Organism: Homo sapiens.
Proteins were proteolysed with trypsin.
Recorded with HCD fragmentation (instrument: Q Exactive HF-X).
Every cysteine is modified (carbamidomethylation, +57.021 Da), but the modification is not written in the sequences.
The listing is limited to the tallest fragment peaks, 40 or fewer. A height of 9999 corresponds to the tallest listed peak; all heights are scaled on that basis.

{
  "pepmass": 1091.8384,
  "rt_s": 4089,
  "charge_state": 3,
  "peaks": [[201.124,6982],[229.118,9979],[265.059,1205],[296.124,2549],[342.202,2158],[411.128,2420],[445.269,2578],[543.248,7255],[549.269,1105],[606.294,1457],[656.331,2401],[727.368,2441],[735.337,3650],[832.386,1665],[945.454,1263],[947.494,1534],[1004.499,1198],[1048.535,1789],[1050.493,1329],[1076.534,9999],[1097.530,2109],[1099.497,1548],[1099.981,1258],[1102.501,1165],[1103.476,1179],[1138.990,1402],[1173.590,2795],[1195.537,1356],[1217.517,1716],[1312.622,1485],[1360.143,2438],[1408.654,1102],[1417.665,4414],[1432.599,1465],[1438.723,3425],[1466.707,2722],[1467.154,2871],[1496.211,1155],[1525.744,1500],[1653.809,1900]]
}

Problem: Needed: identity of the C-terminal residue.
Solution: Proline, symbol P.

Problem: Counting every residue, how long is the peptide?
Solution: 30 residues long.

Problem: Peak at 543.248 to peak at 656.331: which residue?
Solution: Measured gap 113.083 versus residue mass 113.084: a match to leucine or isoleucine (L/I).

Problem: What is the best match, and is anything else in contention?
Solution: DLLPSGSR[Label:13C(6)]DEPPPASQSTSQDCSQALK[Label:2H(4)]QS[Phospho]P [99%]

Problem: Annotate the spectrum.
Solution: [(1076.53, "b10"), (229.12, "b2"), (543.25, "y4"), (201.12, "a2"), (1417.67, "y27-98^2+"), (1438.72, "b14"), (1173.59, "b11"), (445.27, "y4-98"), (727.37, "y6"), (411.13, "y3"), (656.33, "y5"), (342.20, "b3"), (1653.81, "b16"), (1048.54, "a10"), (1217.52, "y10"), (1099.50, "y20^2+"), (947.49, "b9"), (1525.74, "b15"), (1432.60, "y12"), (606.29, "internal-PSGSR[Label:13C(6)]D"), (1050.49, "y20-98^2+"), (265.06, "y2-18"), (1004.50, "y9-98"), (1102.50, "y9"), (1496.21, "b28^2+")]

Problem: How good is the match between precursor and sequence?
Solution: Calc. m/z 1091.8373, error +1.0 ppm.

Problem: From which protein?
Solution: Transport and Golgi organization protein 1 homolog (MIA3, Q5JRA6), residues 1878 to 1907.